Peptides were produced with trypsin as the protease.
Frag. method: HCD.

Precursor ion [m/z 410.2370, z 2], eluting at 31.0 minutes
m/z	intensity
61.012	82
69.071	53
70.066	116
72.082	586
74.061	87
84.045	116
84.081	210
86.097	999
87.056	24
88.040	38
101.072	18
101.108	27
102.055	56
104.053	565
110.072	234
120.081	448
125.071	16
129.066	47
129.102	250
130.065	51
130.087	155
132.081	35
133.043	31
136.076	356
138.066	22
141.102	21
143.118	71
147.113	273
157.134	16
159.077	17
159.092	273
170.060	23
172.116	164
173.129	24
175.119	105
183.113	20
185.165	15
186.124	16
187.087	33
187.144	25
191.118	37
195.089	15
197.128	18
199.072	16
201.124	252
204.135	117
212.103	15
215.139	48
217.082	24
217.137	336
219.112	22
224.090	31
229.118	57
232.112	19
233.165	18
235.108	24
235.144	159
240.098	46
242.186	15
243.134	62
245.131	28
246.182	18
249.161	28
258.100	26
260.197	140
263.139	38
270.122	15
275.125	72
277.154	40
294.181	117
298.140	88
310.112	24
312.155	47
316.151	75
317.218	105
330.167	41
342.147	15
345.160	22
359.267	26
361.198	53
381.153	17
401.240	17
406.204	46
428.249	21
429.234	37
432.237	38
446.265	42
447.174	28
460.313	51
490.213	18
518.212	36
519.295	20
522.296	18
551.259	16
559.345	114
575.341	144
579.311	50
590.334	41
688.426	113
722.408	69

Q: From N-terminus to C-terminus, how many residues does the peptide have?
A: A total of 7 residues.

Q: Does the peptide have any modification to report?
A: No, nothing to report.

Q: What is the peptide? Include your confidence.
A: MLDTVLK, near certain, 98%

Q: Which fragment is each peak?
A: imm L/I (86.097), imm V (72.082), imm M (104.053), a2 (217.137), y1 (147.113), y1-18 (129.102), imm K-17 (84.081), y1-17 (130.087), y5 (575.341), y2 (260.197), y6 (688.426), internal DTV-18 (298.140), imm T (74.061), internal DTV (316.151), y4 (460.313), internal LDT-18 (312.155), internal LDT (330.167), imm D (88.040), internal LDTV (429.234), b2 (245.131), imm K (101.108), y3 (359.267), y2-18 (242.186), b3-18 (342.147)

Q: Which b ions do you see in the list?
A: b2.

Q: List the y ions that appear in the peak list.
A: y1, y2, y3, y4, y5 and y6.